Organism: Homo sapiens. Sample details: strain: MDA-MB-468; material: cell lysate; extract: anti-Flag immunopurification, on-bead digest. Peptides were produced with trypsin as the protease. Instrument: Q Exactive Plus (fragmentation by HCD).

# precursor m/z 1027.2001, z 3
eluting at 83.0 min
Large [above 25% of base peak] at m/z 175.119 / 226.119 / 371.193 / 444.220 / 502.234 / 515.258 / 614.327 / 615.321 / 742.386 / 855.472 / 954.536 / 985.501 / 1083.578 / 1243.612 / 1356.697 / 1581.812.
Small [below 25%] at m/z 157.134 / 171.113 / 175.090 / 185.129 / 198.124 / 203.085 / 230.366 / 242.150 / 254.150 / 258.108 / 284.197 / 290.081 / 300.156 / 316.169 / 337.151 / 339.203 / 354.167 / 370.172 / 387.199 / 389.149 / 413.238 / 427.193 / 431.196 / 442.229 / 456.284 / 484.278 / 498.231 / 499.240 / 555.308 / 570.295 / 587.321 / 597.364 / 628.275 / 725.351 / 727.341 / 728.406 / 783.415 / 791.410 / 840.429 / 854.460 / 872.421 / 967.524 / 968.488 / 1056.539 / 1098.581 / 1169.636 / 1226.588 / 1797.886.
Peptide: MALDALLQEIALSEPQLC(+57.02)EVLQVAGPDR (prob. 99%)
PTMs: carbamidomethylation on C18
Calculated monoisotopic mass: 3078.5730 Da
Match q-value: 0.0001
Protein match: Zinc finger CCCH-type antiviral protein 1 (ZC3HAV1, Q7Z2W4)
Taxon: Homo sapiens
Residues the ladder does not order: M1-A2, Q8-E9, S13-E14, P15-Q16, P26-D27
Ion assignments:
444.220	y4
226.119	int(PQ)
515.258	y5
855.472	y8
1243.612	y11
175.119	y1
615.321	b6
1581.812	y14
742.386	y7
614.327	y6
1356.697	y12
954.536	y9
1083.578	y10
985.501	b9
502.234	b5
371.193	int(LQE)
339.203	int(PQL)
300.156	int(ALD)
484.278	int(LLQE)
389.149	int(C(+57.02)EV)
728.406	b7
387.199	y3
242.150	int(LQ)
628.275	int(PQLC(+57.02)E)
203.085	b2
968.488	b9-17
791.410	y14^2+
1098.581	b10
727.341	int(PQLC(+57.02)EV)
431.196	b4
290.081	int(C(+57.02)E)
725.351	y7-17
1797.886	y16
413.238	int(LDAL)
427.193	y4-17
1169.636	b11
258.108	int(QE)
198.124	int(PQ-28)
498.231	y5-17
171.113	int(VA)
185.129	int(AL)
316.169	b3
1226.588	y11-17
442.229	int(QEIA)
157.134	int(AL-28)
587.321	a6
175.090	a2
370.172	y3-17